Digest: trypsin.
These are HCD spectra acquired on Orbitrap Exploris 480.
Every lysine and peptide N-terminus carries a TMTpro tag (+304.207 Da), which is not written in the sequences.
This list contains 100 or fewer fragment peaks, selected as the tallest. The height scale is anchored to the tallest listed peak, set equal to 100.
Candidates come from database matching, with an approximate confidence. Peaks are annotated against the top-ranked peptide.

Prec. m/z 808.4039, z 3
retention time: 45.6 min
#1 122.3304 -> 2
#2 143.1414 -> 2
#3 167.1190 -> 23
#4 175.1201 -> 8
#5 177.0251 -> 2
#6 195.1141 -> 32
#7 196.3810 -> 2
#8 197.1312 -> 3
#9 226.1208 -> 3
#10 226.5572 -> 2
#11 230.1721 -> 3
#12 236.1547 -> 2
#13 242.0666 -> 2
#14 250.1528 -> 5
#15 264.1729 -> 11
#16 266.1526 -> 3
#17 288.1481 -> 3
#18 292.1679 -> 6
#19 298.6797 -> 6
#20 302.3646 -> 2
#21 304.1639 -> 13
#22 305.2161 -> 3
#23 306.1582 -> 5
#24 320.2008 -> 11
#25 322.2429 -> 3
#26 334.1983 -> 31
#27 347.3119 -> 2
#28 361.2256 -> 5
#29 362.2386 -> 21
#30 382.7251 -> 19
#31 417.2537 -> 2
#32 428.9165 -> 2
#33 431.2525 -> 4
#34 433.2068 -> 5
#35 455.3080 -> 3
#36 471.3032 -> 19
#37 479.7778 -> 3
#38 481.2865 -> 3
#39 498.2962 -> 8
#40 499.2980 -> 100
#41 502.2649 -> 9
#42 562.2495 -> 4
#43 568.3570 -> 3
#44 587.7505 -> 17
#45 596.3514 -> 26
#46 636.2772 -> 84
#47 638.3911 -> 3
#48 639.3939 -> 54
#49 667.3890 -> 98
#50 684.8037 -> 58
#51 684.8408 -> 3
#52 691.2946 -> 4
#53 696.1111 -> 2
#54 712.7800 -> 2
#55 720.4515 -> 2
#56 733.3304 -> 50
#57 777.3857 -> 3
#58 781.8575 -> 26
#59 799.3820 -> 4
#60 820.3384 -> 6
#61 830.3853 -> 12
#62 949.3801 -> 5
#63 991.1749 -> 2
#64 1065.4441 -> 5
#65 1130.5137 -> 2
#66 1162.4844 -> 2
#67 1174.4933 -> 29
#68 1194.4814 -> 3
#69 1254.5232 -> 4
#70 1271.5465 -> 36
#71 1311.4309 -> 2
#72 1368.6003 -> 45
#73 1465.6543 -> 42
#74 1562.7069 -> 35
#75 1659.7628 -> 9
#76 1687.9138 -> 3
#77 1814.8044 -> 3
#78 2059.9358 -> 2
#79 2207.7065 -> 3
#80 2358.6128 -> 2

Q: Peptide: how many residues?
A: 19 residues long.

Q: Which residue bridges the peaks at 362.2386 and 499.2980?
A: The step is 137.0594; histidine (H) has residue mass 137.0589 and matches it.

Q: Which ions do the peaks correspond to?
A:
- 499.2980: b2+
- 667.3890: b4+
- 636.2772: y10++
- 684.8037: y11++
- 639.3939: a4+
- 733.3304: y12++
- 1368.6003: y11+
- 1465.6543: y12+
- 1271.5465: y10+
- 1562.7069: y13+
- 195.1141: int. PP
- 334.1983: b4++
- 1174.4933: y9+
- 781.8575: y13++
- 596.3514: b3+
- 167.1190: int. PP-CO
- 362.2386: b1+
- 471.3032: a2+
- 382.7251: b5++
- 587.7505: y9++
- 304.1639: y2+
- 830.3853: y14++
- 1659.7628: y14+
- 175.1201: y1+
- 298.6797: b3++
- 292.1679: int. PPP
- 820.3384: y6+
- 433.2068: y3+
- 250.1528: b2++
- 949.3801: y7+
- 306.1582: int. HPA
- 562.2495: y4+
- 431.2525: b6++
- 691.2946: y5+
- 1254.5232: y10-NH3+
- 226.1208: int. PQ
- 479.7778: b7++
- 568.3570: a3+
- 305.2161: whole tag
- 266.1526: int. PAP
- 481.2865: b2-H2O+

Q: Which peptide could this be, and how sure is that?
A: GHPAPPPPPPPQEEEEEER
Confidence: near certain, 99%

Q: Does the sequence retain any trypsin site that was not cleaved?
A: The peptide contains none.